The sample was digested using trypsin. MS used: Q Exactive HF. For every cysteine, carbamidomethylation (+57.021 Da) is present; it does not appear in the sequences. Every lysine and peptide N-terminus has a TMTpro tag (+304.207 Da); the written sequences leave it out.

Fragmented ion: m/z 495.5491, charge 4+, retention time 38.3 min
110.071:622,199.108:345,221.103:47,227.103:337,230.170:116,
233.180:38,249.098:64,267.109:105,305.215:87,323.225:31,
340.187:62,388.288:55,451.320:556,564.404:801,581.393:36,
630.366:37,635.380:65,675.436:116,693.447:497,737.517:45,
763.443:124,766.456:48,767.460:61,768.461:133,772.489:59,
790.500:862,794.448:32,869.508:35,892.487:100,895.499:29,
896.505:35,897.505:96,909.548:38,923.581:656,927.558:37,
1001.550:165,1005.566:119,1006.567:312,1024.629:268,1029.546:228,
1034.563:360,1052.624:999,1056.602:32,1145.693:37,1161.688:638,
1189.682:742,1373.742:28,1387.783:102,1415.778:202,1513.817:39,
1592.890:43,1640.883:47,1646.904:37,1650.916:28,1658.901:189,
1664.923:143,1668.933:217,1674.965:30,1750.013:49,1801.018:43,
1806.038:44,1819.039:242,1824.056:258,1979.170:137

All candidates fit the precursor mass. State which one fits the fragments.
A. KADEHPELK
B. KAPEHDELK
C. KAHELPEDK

A, peptide KADEHPELK. Matched b and y ions: 11 for A, 5 for B and 3 for C.

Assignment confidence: very high, 99%
Assignments: 1052.62 -> b4 | 790.50 -> y4 | 564.40 -> y2 | 1189.68 -> b5 | 923.58 -> b3 | 1161.69 -> a5 | 110.07 -> immonium H | 451.32 -> y1 | 693.45 -> y3 | 199.11 -> int(PE-CO) | 227.10 -> int(PE) | 1024.63 -> a4 | 1415.78 -> b7 | 1979.17 -> parent | 675.44 -> y3-H2O | 267.11 -> int(EH) | 1387.78 -> a7 | 305.22 -> intact tag | 249.10 -> int(EH-H2O) | 340.19 -> int(PEL) | 772.49 -> y4-H2O | 737.52 -> b1 | 909.55 -> y5-H2O | 927.56 -> y5 | 1056.60 -> y6